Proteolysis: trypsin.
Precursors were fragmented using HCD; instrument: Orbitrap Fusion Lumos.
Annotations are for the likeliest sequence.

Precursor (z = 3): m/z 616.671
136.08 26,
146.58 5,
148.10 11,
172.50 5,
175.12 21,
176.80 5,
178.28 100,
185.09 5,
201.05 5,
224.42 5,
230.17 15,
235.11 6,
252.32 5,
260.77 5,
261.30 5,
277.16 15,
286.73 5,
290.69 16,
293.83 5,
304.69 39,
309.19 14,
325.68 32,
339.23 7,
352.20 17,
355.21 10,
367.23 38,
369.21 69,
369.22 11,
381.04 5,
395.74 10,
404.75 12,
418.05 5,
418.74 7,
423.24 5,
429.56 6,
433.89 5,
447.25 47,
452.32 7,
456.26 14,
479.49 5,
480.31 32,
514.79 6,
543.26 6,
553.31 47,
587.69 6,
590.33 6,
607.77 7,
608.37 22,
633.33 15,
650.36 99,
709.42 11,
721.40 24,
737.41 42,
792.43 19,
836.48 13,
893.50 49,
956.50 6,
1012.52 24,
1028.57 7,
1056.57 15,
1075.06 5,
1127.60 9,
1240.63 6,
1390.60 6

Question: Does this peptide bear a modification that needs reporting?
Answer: Yes. Modification entry: a TMT 6/10/11-plex tag on the N-terminus.

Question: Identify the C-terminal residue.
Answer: Arginine (R)

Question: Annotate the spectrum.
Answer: 175.12 = y1 +R, 369.22 = y3 +PP, 456.26 = y4 +S, 553.31 = y5 +P, 277.16 = y5++, 650.36 = y6 +P, 325.68 = y6++, 721.40 = y7 +A, 792.43 = y8 +A, 1012.52 = y10 +GY, 1240.63 = y12 +EV, 367.23 = b1 +[TMT6plex]-H, 480.31 = b2 +I, 608.37 = b3 +Q, 304.69 = b3++, 737.41 = b4 +E, 369.21 = b4++, 836.48 = b5 +V, 418.74 = b5++, 893.50 = b6 +G, 447.25 = b6++, 1056.57 = b7 +Y, 1127.60 = b8 +A, 352.20 = y3-NH3, 633.33 = y6-NH3, 339.23 = a1, 452.32 = a2, 709.42 = a4, 1028.57 = a7, 185.09 = internal PS, 235.11 = internal YA, 136.08 = imm(Y), 230.17 = whole tag

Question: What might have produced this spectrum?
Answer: [TMT6plex]-HIQEVGYAAPPSPPR (99%)